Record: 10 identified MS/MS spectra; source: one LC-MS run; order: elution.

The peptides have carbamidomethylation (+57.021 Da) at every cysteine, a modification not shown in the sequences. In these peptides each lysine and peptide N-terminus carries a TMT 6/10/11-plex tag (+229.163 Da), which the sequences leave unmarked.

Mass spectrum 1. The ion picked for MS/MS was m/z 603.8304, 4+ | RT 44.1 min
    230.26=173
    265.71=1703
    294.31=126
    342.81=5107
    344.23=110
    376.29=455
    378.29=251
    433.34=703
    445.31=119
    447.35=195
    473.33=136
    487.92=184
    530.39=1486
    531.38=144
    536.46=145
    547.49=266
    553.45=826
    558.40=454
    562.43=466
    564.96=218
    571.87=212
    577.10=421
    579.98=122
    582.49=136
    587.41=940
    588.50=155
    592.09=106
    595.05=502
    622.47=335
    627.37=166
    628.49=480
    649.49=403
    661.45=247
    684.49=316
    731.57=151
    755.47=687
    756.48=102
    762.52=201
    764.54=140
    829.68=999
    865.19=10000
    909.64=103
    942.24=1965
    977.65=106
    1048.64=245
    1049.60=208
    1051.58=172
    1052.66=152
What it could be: {"EVEPAPVGGEHPSAAAPGPGK": "99%"}
Mods: only the fixed ones
Monoisotopic mass: 2411.2851 Da
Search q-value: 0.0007
Stretches of unproven order: E1-A5, P6-G18
Fragment annotation: 265.71 y_3++, 342.81 y_5++ or b_4++, 376.29 y_1, 433.34 y_2, 530.39 y_3, 531.38 y_3 iso1, 553.45 y_16+++, 587.41 y_4 or b_3, 829.68 y_16++ or b_15++, 865.19 y_17++ or b_16++, 942.24 b_18++

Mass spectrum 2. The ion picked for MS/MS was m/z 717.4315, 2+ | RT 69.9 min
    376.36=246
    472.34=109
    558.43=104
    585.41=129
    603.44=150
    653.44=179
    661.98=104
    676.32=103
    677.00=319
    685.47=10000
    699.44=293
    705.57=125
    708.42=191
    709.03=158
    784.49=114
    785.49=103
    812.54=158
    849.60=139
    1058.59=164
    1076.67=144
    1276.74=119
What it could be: {"QNINIM[Oxidation]VK": "90%"}
Mods: oxidation on M6
Monoisotopic mass: 1432.8478 Da
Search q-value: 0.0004
Stretches of unproven order: Q1-N2, M6-V7
Fragment annotation: 376.36 y_1, 472.34 b_2, 585.41 b_3, 699.44 b_4, 812.54 b_5

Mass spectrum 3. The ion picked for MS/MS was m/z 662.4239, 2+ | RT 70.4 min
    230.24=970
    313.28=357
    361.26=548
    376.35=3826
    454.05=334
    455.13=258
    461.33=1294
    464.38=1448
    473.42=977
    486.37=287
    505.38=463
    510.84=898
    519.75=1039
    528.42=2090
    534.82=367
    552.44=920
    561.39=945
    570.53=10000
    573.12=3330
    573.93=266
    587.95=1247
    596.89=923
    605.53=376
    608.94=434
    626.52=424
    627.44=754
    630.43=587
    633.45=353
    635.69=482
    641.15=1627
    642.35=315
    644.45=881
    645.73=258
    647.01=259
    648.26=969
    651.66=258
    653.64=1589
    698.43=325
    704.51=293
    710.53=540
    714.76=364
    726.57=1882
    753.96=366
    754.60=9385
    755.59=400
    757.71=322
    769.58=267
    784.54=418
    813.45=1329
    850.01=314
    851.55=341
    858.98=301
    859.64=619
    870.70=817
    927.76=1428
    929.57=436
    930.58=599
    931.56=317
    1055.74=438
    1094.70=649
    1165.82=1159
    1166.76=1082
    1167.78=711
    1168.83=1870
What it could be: {"VAPVSAPPK": "90%"}
Mods: only the fixed ones
Monoisotopic mass: 1322.8328 Da
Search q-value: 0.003
Stretches of unproven order: V1-A6
Fragment annotation: 376.35 y_1, 473.42 y_2, 552.44 y_3-H2O, 570.53 y_3, 653.64 precursor-H2O++, 710.53 y_5-H2O, 726.57 a_6, 754.60 b_6, 755.59 b_6 iso1, 851.55 b_7, 930.58 b_8-H2O, 931.56 b_8-H2O iso1

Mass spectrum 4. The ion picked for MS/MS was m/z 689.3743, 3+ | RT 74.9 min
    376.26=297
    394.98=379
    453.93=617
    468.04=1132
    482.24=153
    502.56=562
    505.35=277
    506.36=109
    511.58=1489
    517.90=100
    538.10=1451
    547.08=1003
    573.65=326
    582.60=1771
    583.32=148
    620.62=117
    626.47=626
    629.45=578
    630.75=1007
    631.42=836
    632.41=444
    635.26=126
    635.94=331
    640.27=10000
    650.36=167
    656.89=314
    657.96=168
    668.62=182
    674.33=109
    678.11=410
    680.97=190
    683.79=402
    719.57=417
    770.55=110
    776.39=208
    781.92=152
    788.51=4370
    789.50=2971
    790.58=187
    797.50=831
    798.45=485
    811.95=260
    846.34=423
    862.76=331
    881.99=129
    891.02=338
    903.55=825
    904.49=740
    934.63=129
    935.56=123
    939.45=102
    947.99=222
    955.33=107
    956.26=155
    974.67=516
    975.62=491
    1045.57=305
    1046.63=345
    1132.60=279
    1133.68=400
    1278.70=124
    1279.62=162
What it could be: {"LSGAAPAHSAADPWEK": "99%"}
Mods: only the fixed ones
Monoisotopic mass: 2065.0998 Da
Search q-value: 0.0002
Stretches of unproven order: S2-A5, P6-A7, P13-W14
Fragment annotation: 376.26 y_1, 394.98 y_4++, 468.04 b_8++, 505.35 y_2, 506.36 y_2 iso1, 511.58 b_9++, 538.10 b_10-H2O++, 547.08 b_10++, 582.60 b_11++, 626.47 y_9-H2O++, 629.45 b_5, 630.75 b_12-H2O++, 640.27 b_12++, 719.57 y_11++, 788.51 y_4, 797.50 b_7, 798.45 b_7 iso1, 862.76 y_15++, 903.55 y_5, 934.63 b_8, 974.67 y_6, 1045.57 y_7, 1132.60 y_8, 1278.70 b_12

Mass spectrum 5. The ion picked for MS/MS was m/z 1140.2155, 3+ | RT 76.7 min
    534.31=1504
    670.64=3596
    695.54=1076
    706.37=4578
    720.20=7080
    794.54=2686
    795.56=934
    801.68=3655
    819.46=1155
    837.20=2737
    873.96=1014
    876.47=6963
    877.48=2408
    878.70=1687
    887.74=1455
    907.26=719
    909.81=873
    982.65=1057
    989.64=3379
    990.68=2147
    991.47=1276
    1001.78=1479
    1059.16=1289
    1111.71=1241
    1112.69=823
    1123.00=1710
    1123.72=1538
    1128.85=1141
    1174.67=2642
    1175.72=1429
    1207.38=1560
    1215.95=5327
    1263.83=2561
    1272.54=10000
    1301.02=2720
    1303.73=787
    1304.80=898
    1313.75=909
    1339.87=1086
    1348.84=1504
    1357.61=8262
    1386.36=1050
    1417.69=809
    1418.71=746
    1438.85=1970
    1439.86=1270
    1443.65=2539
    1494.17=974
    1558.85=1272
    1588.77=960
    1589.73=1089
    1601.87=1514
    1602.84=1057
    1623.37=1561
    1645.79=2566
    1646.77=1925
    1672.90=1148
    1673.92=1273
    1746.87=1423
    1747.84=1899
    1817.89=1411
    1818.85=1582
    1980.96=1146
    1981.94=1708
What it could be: {"NHTLVSTEGGNVYATGGNNEGQLGLGDTEER": "99%"}
Mods: only the fixed ones
Monoisotopic mass: 3417.6236 Da
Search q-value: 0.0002
Stretches of unproven order: N1-L4, S6-T7, G9-N11, G17-N18, G21-Q22, G26-D27, E29-R31
Fragment annotation: 534.31 y_4, 670.64 b_11++, 695.54 b_4, 706.37 y_6, 720.20 b_12++, 794.54 b_5, 795.56 b_5 iso1, 801.68 b_13++, 819.46 y_7, 837.20 b_14++, 873.96 y_17++, 876.47 y_8, 877.48 y_8 iso1, 887.74 b_15++, 907.26 b_16-H2O++, 909.81 y_18++, 982.65 b_7, 989.64 y_9, 990.68 y_9 iso1, 1001.78 b_18++, 1111.71 b_8, 1112.69 b_8 iso1, 1123.00 b_20++, 1174.67 y_11, 1175.72 y_11 iso1, 1215.95 b_22++, 1272.54 b_23++, 1301.02 b_24++, 1303.73 y_12, 1339.87 b_11, 1357.61 b_25++, 1417.69 y_13, 1418.71 y_13 iso1, 1438.85 b_12, 1439.86 b_12 iso1, 1443.65 b_27++, 1494.17 b_28++, 1588.77 y_15, 1589.73 y_15 iso1, 1601.87 b_13, 1602.84 b_13 iso1, 1645.79 y_16, 1646.77 y_16 iso1, 1672.90 b_14, 1673.92 b_14 iso1, 1746.87 y_17, 1747.84 y_17 iso1, 1817.89 y_18, 1818.85 y_18 iso1, 1980.96 y_19, 1981.94 y_19 iso1

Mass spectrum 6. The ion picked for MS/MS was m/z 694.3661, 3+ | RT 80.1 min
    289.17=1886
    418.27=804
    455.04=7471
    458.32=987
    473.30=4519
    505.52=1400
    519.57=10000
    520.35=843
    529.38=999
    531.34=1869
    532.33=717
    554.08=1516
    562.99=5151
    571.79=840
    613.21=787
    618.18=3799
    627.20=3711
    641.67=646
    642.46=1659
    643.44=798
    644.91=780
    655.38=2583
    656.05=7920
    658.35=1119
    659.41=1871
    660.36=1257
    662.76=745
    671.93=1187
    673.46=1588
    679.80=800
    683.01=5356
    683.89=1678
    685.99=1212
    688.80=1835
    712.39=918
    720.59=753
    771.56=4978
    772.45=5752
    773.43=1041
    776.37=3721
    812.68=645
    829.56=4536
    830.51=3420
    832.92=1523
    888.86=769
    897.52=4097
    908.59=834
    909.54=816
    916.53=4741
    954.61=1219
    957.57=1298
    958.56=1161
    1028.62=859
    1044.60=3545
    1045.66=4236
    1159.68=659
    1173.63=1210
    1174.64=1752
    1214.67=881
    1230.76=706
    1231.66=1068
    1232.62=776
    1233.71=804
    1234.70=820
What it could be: {"VEALEHESQGLQLENR": "99%"}
Mods: only the fixed ones
Monoisotopic mass: 2080.0752 Da
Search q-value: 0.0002
Stretches of unproven order: V1-E2, N15-R16
Fragment annotation: 289.17 y_2, 418.27 y_3, 455.04 b_6++, 458.32 b_2, 519.57 b_7++, 529.38 b_3, 531.34 y_4, 532.33 y_4 iso1, 554.08 b_8-H2O++, 562.99 b_8++, 627.20 b_9++, 642.46 b_4, 643.44 b_4 iso1, 655.38 b_10++, 656.05 y_11++, 659.41 y_5, 688.80 precursor-H2O+++, 720.59 y_12++, 771.56 b_5, 772.45 y_6, 773.43 y_6 iso1, 776.37 b_12++, 812.68 y_14++, 829.56 y_7, 832.92 b_13++, 908.59 b_6, 957.57 y_8, 1044.60 y_9, 1173.63 y_10, 1234.70 b_9-H2O

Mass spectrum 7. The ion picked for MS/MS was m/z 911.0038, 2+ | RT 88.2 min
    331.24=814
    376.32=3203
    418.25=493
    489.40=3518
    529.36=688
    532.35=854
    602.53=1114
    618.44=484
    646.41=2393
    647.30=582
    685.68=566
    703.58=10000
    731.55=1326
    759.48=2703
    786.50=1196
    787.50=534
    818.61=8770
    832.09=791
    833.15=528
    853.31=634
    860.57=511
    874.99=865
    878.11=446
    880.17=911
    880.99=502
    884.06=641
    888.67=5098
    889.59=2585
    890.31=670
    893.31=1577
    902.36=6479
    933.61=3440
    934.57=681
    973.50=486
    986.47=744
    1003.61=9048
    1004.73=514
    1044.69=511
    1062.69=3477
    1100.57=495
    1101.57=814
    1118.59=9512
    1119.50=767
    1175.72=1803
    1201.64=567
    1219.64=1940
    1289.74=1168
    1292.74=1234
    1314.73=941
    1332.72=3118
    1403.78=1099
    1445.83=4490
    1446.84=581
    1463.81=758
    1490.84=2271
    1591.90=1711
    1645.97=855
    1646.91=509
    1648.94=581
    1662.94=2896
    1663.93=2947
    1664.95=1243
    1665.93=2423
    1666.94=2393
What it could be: {"TSNNIEDDTILK": "99%"}
Mods: only the fixed ones
Monoisotopic mass: 1819.9933 Da
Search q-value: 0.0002
Stretches of unproven order: none
Fragment annotation: 331.24 b_1, 376.32 y_1, 418.25 b_2, 489.40 y_2, 532.35 b_3, 602.53 y_3, 618.44 a_4, 646.41 b_4, 647.30 b_4 iso1, 685.68 y_4-H2O, 703.58 y_4, 731.55 a_5, 759.48 b_5, 818.61 y_5, 860.57 a_6, 888.67 b_6, 889.59 b_6 iso1, 902.36 precursor-H2O++, 933.61 y_6, 934.57 y_6 iso1, 986.47 b_7-NH3, 1003.61 b_7, 1004.73 b_7 iso1, 1044.69 y_7-H2O, 1062.69 y_7, 1100.57 b_8-H2O, 1101.57 b_8-NH3, 1118.59 b_8, 1119.50 b_8 iso1, 1175.72 y_8, 1201.64 b_9-H2O, 1219.64 b_9, 1289.74 y_9, 1314.73 b_10-H2O, 1332.72 b_10, 1403.78 y_10, 1445.83 b_11, 1446.84 b_11 iso1, 1490.84 y_11

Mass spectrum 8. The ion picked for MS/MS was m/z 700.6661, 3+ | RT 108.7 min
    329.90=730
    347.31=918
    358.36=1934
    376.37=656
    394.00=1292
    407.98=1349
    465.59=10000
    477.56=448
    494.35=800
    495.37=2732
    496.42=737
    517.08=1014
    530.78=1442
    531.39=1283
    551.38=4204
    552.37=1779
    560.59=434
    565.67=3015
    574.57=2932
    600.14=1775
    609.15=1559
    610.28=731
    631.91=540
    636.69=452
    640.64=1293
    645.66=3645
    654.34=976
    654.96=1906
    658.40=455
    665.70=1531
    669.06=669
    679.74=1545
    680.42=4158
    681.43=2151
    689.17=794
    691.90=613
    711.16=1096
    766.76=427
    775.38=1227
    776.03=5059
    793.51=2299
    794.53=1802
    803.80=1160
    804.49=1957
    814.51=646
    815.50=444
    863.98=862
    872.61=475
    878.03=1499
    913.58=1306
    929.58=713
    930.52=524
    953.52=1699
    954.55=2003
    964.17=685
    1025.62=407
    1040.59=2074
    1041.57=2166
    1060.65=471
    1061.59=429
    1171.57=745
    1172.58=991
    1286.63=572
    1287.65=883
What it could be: {"QHYGVDMSCLEGFATR": "99%"}
Mods: only the fixed ones
Monoisotopic mass: 2098.9767 Da
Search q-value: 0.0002
Stretches of unproven order: Q1-H2, G4-V5, A14-R16
Fragment annotation: 329.90 b_3++, 347.31 y_3, 358.36 b_1 or b_4++, 407.98 b_5++, 465.59 b_6++, 494.35 y_4, 495.37 b_2, 496.42 b_2 iso1, 530.78 b_7++, 551.38 y_5, 552.37 y_5 iso1, 574.57 b_8++, 645.66 b_9-H2O++, 654.34 b_9++, 658.40 b_3, 680.42 y_6, 681.43 y_6 iso1, 711.16 b_10++, 775.38 b_11++, 793.51 y_7, 803.80 b_12++ or y_14++, 814.51 b_5, 929.58 b_6, 930.52 b_6 iso1, 953.52 y_8, 954.55 b_15-H2O++, 1040.59 y_9, 1060.65 b_7, 1171.57 y_10, 1286.63 y_11

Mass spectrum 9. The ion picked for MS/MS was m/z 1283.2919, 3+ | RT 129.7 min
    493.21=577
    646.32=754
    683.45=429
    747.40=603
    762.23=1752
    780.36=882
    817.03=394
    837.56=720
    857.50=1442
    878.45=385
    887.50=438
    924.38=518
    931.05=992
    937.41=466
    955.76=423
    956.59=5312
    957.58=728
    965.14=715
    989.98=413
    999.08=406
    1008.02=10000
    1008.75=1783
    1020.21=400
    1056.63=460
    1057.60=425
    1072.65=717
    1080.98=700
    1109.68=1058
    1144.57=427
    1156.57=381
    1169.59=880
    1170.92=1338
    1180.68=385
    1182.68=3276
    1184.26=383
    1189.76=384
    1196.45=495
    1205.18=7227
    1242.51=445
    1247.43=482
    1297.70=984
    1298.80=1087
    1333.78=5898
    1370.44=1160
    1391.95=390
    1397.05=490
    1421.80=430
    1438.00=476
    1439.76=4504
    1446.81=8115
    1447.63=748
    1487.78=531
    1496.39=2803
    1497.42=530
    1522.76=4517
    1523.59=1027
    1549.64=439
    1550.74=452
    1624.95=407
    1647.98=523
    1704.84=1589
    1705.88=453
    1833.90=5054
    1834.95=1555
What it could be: {"QEQLEVPEPCPPAEPGPLQPSTQGQSGPPGPCPR": "90%"}
Mods: only the fixed ones
Monoisotopic mass: 3846.8508 Da
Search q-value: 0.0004
Stretches of unproven order: Q1-E5, P7-E8, P9-C10, P12-A13, P15-G16, P17-Q19, P20-Q23, G24-Q25, P29-R34
Fragment annotation: 683.45 y_6, 762.23 y_15++, 780.36 y_7, 837.56 y_8, 857.50 b_5, 924.38 y_9, 931.05 y_18++, 956.59 b_6, 957.58 b_6 iso1, 999.08 y_20-H2O++, 1008.02 y_20++, 1072.65 y_21++, 1109.68 y_11, 1156.57 y_23++, 1182.68 b_8, 1205.18 y_24++, 1333.78 y_26++, 1370.44 b_23++, 1421.80 b_10-H2O, 1439.76 b_10, 1446.81 y_28++, 1496.39 y_29++, 1522.76 y_15, 1523.59 y_15 iso1, 1704.84 b_13, 1705.88 b_13 iso1, 1833.90 b_14, 1834.95 b_14 iso1

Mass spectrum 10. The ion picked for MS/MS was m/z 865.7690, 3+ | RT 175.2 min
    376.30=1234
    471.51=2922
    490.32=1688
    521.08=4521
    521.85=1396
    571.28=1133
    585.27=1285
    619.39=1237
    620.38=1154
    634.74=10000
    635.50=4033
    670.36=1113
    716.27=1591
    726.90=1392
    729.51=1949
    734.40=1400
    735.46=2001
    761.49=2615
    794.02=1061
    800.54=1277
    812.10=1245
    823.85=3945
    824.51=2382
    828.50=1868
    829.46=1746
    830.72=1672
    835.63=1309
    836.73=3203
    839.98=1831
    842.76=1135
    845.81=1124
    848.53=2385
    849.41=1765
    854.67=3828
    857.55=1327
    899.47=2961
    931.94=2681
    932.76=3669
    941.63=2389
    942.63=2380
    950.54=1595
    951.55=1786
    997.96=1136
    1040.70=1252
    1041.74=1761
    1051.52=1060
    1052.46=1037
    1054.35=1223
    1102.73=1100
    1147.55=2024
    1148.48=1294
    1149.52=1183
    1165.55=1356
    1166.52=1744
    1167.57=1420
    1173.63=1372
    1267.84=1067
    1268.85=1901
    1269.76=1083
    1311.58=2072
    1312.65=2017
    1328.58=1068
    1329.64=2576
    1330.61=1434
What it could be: {"LNNVTGIVQVYNTDTDEWER": "99%"}
Mods: only the fixed ones
Monoisotopic mass: 2594.2816 Da
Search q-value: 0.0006
Stretches of unproven order: L1-N3, T5-G6, Q9-V10, D14-T15, W18-R20
Fragment annotation: 490.32 y_3, 521.08 b_8++, 571.28 b_3, 619.39 y_4, 634.74 b_10++, 670.36 b_4, 716.27 y_5-H2O or b_11++, 734.40 y_5, 823.85 b_13++, 828.50 b_6, 941.63 b_7, 950.54 y_7, 1040.70 b_8, 1051.52 y_8, 1147.55 y_9-H2O, 1148.48 y_9-H2O iso1, 1165.55 y_9, 1267.84 b_10, 1328.58 y_10

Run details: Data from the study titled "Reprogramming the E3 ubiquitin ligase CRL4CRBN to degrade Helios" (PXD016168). The material is from Homo sapiens. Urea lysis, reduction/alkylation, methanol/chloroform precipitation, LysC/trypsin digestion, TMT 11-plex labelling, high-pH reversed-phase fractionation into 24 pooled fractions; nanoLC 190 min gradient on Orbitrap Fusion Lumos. Experimental condition: run type: fraction series; strain: Jurkat; material: cells; health: T-cell acute lymphoblastic leukemia cell line; time: 4 hours; tmt channels: vehicle (DMSO) x3, ALV1 1 µM, ALV2 1 µM; fraction: 22. Proteins were subjected to digestion with trypsin. The instrument was Orbitrap Fusion Lumos, and the fragmentation method was CID. Expect fragment mass errors of up to 0.5 m/z.